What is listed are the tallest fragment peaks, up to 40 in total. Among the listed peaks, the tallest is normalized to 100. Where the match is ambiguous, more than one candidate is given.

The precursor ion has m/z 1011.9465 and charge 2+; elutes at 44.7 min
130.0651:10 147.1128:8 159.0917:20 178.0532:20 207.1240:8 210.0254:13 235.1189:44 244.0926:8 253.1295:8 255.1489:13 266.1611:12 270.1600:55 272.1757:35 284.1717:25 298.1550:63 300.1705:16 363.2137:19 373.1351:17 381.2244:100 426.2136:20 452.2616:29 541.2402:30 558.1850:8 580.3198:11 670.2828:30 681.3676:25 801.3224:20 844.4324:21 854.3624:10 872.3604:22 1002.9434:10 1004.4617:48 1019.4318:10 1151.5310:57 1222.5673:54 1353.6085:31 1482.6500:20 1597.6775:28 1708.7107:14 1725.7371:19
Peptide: W[+15.9949]LQDE[-18.0106]MAFC[+57.0215]YTQAPHK - likely or WLQD[-18.0106]EM[+15.9949]AFC[+57.0215]YTQAPHK - long shot or WLQDE[-18.0106]M[+15.9949]AFC[+57.0215]YTQAPHK - long shot
Species: Homo sapiens
Fragment matches for the leading candidate: y3 381.2244; b2-H2O 298.1550; y9 1151.5310; y10 1222.5673; y8 1004.4617; int. PH 235.1189; y11 1353.6085; b4-H2O 541.2402; b5 670.2828; y4 452.2616; y2 284.1717; y6 681.3676; b7 872.3604; y7 844.4324; imm. W 159.0917; b3-H2O 426.2136; b6 801.3224; y3-H2O 363.2137; y2-H2O 266.1611; y5 580.3198; precursor-H2O++ 1002.9434; b8 1019.4318; y14++ 854.3624; int. QD 244.0926; y1 147.1128; int. PH-CO 207.1240

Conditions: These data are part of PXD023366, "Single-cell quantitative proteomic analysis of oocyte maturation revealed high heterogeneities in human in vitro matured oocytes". Organism: Homo sapiens. Experimental condition: material: oocyte (single cell); time: metaphase II; treatment: in vitro maturation. For digestion, trypsin was used. Tandem mass spectra were obtained on Q Exactive HF by means of HCD fragmentation.